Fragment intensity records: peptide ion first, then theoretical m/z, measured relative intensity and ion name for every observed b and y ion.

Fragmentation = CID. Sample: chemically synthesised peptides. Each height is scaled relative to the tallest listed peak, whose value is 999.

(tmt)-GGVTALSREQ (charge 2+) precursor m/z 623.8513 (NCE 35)
276.119	14	y2
287.192	68	b1
344.213	68	b2
402.714	96	y7^2+
432.220	41	y3
443.282	123	b3
452.248	27	y8^2+
480.759	27	y9^2+
486.295	274	b8^2+
519.252	110	y4
544.329	588	b4
550.817	999	b9^2+
632.336	41	y5
703.373	41	y6
728.450	205	b6
804.421	150	y7
815.482	96	b7
903.489	27	y8
960.511	82	y9
971.584	27	b8
1100.626	164	b9

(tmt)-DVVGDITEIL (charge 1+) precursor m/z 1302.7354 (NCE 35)
444.266	100	b2
543.334	150	b3
600.355	60	b4
715.382	989	b5
828.466	320	b6
929.514	210	b7
1058.557	999	b8
1171.641	859	b9

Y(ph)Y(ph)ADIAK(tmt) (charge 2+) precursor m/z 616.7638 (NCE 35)
338.216	20	y4^2+
376.276	340	y1
447.313	999	y2
487.067	150	b2
558.104	120	b3
560.397	140	y3
673.131	230	b4
675.424	130	y4
746.461	110	y5
786.215	589	b5
857.252	220	b6

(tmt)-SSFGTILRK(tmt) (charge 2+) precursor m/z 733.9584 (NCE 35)
317.202	170	b1
376.276	999	y1
379.776	10	y4^2+
404.234	250	b2
430.300	30	y5^2+
458.811	50	y6^2+
532.377	250	y2
546.324	400	b8^2+
551.303	190	b3
575.861	160	y8^2+
608.324	120	b4
645.461	140	y3
709.372	290	b5
758.545	140	y4
822.456	230	b6
859.593	70	y5
916.614	430	y6
935.540	270	b7
1063.682	310	y7
1091.641	719	b8
1150.715	390	y8

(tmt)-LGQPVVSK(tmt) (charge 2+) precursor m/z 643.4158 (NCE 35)
331.226	50	y4^2+
343.254	150	b1
376.276	450	y1
379.752	20	y5^2+
400.276	190	b2
443.782	90	y6^2+
463.308	250	y2
472.292	70	y7^2+
528.334	809	b3
562.376	220	y3
625.387	679	b4
661.445	50	y4
724.456	150	b5
758.497	999	y5
823.524	140	b6
886.556	340	y6
910.556	130	b7
943.577	290	y7

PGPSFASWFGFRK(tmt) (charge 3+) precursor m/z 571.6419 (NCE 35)
339.166	16	b4
368.737	32	y4^2+
376.276	111	y1
442.271	79	y5^2+
486.235	63	b5
535.311	143	y6^2+
557.272	174	b6
578.827	190	y7^2+
614.345	793	y8^2+
669.325	32	b12^2+
687.880	808	y9^2+
731.396	539	y10^2+
736.467	159	y4
779.922	840	y11^2+
808.433	999	y12^2+

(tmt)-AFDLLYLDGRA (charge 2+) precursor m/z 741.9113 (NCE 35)
301.207	83	b1
303.178	694	y3
418.204	42	y4
448.276	69	b2
531.289	42	y5
563.303	999	b3
676.387	208	b4
694.352	153	y6
789.471	208	b5
807.436	42	y7
920.520	389	y8
952.534	125	b6
1035.547	42	y9
1065.618	42	b7
1180.645	291	b8
1182.615	611	y10

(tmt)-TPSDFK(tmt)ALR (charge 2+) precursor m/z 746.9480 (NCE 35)
288.203	10	y2
331.218	320	b1
359.240	20	y3
432.287	170	y5^2+
489.800	40	y6^2+
515.303	20	b3
533.316	30	y7^2+
567.832	20	b6^2+
581.843	330	y8^2+
603.350	40	b7^2+
630.330	989	b4
659.892	120	b8^2+
716.498	160	y4
777.398	10	b5
863.566	999	y5
978.593	10	y6
1065.625	10	y7
1134.656	30	b6
1162.678	839	y8
1205.693	30	b7
1318.777	140	b8

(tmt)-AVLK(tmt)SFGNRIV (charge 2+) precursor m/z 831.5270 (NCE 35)
301.207	118	b1
400.276	157	b2
479.328	20	b5^2+
501.314	157	y4
513.360	78	b3
552.863	59	b6^2+
558.336	98	y5
575.351	39	y8^2+
581.373	20	b7^2+
631.893	78	y9^2+
638.395	137	b8^2+
681.427	157	y10^2+
705.404	137	y6
716.445	842	b9^2+
772.987	999	b10^2+
792.436	255	y7
870.618	196	b4
957.650	78	b5
1104.718	59	b6
1149.694	176	y8
1161.740	39	b7
1262.778	215	y9
1275.782	59	b8
1361.847	157	y10

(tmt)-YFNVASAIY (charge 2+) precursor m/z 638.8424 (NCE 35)
295.165	538	y2
453.234	154	y4
524.271	231	y5
540.302	154	b2
623.340	461	y6
824.450	77	b5
911.482	154	b6
982.520	999	b7
1095.604	77	b8

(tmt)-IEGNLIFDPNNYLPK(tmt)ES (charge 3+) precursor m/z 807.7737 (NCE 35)
343.254	20	b1
345.205	70	y4^2+
401.747	50	y5^2+
472.297	70	b2
483.279	20	y6^2+
529.318	20	b3
540.300	20	y7^2+
592.350	50	y3
597.322	20	y8^2+
643.361	60	b4
645.848	440	y9^2+
689.403	999	y4
703.362	200	y10^2+
756.445	220	b5
776.896	200	y11^2+
833.438	20	y12^2+
869.529	350	b6
965.551	70	y6
975.512	20	y15^2+
1016.598	370	b7
1079.593	30	y7
1094.114	10	b15^2+
1131.625	519	b8
1290.689	50	y9
1342.720	20	b10
1405.716	10	y10
1456.763	30	b11
1619.827	20	b12
1732.911	10	b13